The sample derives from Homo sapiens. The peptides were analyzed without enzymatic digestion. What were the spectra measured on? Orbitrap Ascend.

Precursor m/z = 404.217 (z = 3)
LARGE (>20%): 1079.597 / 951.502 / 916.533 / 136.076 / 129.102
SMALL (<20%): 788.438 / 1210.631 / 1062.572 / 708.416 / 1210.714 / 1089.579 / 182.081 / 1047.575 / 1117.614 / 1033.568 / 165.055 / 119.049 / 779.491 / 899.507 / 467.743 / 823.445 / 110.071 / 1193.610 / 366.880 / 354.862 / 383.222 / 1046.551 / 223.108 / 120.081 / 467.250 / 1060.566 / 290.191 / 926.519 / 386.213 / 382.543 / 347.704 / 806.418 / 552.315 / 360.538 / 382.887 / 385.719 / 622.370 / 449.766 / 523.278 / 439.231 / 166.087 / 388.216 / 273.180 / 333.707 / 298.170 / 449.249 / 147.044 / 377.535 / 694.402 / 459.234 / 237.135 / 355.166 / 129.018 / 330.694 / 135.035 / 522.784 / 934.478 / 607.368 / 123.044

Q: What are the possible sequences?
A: MKQDRITRY
ID confidence: 0.99

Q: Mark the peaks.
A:
182.08,y1 +Y
439.23,y3 +TR
552.32,y4 +I
708.42,y5 +R
823.45,y6 +D
951.50,y7 +Q
1079.60,y8 +K
360.54,y8³⁺
806.42,y6-NH3
934.48,y7-NH3
467.25,y7-H2O²⁺
467.74,y7-NH3²⁺
1062.57,y8-NH3
1210.63,p
136.08,imm Y